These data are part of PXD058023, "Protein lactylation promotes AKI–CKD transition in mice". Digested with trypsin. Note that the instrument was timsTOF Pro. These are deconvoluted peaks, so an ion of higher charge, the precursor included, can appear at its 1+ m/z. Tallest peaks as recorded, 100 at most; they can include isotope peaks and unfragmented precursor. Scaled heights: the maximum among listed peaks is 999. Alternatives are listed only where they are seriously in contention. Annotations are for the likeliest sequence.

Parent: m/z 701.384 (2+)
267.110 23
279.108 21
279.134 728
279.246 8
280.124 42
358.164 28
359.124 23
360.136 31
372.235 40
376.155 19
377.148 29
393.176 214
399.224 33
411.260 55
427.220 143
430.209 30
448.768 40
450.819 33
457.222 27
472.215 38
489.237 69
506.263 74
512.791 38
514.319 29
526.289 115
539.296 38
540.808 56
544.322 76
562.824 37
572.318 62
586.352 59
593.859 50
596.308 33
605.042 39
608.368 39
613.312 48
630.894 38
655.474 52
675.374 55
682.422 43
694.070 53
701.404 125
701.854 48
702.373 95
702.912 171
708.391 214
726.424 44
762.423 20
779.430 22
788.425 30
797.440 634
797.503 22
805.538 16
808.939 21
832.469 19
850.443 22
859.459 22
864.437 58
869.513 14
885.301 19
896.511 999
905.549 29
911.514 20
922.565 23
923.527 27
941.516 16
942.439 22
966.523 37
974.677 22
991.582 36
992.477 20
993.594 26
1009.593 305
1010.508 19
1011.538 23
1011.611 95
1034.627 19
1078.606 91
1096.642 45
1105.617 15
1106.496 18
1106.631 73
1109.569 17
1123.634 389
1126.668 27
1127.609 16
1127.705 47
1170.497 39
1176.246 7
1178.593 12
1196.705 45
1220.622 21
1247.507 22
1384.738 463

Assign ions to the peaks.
[(279.134, "y2+"), (393.176, "y3+"), (506.263, "y4+"), (427.220, "b3+"), (526.289, "b4+"), (613.312, "b5+"), (797.440, "b7+"), (399.224, "b7++"), (896.511, "b8+"), (1009.593, "b9+"), (1123.634, "b10+"), (376.155, "y3-NH3+"), (489.237, "y4-NH3+"), (859.459, "y8-NH3+"), (708.391, "b6-H2O+"), (779.430, "b7-H2O+"), (991.582, "b9-H2O+"), (1105.617, "b10-H2O+"), (411.260, "internal-PK(hib)V")]

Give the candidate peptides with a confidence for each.
DPK(hib)VSLAVLNPY (90%)

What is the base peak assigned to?
Ion b8+ is the peak at m/z 896.511: the first 8 residues (DPKVSLAV), charge 1+.

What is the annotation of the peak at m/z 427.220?
mz=427.220; ion=b3+; description=the first 3 residues (DPK), charge 1+